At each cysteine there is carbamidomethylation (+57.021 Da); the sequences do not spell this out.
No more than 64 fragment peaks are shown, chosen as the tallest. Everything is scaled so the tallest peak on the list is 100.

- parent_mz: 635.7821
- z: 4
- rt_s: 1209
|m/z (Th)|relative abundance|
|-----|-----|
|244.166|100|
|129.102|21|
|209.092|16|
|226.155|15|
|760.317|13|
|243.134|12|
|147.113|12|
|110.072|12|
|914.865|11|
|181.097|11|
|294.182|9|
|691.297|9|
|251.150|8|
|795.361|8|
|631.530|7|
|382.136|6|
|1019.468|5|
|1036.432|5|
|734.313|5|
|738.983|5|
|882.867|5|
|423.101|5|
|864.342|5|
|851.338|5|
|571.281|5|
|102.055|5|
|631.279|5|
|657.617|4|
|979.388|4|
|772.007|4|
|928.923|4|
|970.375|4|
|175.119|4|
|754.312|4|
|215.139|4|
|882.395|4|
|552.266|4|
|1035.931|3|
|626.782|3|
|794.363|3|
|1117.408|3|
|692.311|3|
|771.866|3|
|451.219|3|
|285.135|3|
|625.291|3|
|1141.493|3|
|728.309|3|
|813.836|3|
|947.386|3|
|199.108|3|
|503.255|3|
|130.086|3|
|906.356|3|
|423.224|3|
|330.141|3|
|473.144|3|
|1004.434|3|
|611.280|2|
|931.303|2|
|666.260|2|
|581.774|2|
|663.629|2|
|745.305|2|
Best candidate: EPLETSEKHESVGHEGQCM(ox)DPK - 0.90
Protein's organism: Mus musculus
Measured neutral mass: 2539.099 Da
Peak labels:
102.055: a1+
110.072: imm. H
129.102: y1-H2O+
130.086: y1-NH3+
147.113: y1+
199.108: a2+
209.092: b2-H2O+
215.139: internal LE-CO
226.155: y2-H2O+
243.134: internal LE
244.166: y2+
423.101: internal CM(ox)D
451.219: b4-H2O+
552.266: b5-H2O+
581.774: b10-H2O++
625.291: b11-H2O++
631.279: prec-H2O++++
631.530: prec-NH3++++
657.617: y17+++
666.260: y5+
691.297: y18+++
734.313: y19+++
745.305: y13++
771.866: b14-H2O++
772.007: y20+++
813.836: y14++
851.338: y7+
928.923: b17-H2O++

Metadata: The analysed material came from Mus musculus. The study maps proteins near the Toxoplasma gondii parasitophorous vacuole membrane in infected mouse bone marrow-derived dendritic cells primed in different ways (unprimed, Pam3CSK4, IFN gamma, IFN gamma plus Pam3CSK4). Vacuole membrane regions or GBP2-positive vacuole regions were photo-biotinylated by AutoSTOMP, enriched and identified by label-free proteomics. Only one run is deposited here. Conditions of this sample: strain: T. gondii ME49 expressing GFP and luciferase; material: bone marrow-derived dendritic cells; treatment: Toxoplasma gondii infection; time: 2 h post-infection. The proteins were cleaved with trypsin. Acquired on Q Exactive HF with HCD.